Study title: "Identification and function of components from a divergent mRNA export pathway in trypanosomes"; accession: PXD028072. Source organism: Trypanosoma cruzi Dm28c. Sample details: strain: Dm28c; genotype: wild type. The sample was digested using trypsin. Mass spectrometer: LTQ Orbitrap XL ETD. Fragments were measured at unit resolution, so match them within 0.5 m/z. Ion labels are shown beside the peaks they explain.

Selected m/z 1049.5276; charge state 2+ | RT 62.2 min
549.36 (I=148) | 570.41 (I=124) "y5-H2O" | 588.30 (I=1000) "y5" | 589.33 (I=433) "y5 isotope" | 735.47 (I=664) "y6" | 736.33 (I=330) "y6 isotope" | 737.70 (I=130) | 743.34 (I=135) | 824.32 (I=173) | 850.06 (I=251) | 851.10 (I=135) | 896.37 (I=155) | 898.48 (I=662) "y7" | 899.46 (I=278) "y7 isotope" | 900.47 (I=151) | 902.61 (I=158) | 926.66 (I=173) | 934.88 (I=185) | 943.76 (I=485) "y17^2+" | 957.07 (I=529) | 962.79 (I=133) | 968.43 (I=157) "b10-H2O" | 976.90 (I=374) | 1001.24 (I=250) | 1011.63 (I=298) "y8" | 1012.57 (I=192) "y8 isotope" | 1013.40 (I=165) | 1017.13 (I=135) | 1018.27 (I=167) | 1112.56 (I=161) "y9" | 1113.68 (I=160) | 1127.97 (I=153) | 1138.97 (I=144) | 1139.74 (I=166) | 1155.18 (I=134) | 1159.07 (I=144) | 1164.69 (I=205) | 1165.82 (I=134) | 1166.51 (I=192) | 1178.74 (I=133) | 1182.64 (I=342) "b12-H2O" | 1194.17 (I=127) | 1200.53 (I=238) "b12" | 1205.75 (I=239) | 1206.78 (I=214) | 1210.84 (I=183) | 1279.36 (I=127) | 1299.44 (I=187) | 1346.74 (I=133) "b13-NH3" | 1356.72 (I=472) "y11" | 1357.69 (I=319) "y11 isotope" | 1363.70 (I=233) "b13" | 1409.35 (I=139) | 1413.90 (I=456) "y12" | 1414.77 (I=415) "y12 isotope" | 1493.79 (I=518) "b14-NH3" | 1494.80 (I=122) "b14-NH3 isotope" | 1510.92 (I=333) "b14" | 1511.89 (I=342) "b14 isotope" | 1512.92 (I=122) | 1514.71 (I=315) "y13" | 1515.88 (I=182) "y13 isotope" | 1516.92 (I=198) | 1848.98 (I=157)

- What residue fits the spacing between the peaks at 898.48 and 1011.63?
  The residue mass of leucine or isoleucine (L/I) is 113.08, which matches the gap of 113.15.

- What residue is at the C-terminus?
  Residue: lysine (K).

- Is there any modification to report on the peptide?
  No, none to report.

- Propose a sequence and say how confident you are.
  1. LVGEGQTGPFTIYFPTNEK [99%]

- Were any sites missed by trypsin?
  None were missed.

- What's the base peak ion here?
  Ion y5 is the peak at m/z 588.30: the last 5 residues (PTNEK), charge 1+.

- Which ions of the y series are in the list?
  y5, y6, y7, y8, y9, y11, y12, y13 and y17.

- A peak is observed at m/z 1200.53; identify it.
  The signal at m/z 1200.53 is annotated b12: the first 12 residues (LVGEGQTGPFTI), charge 1+.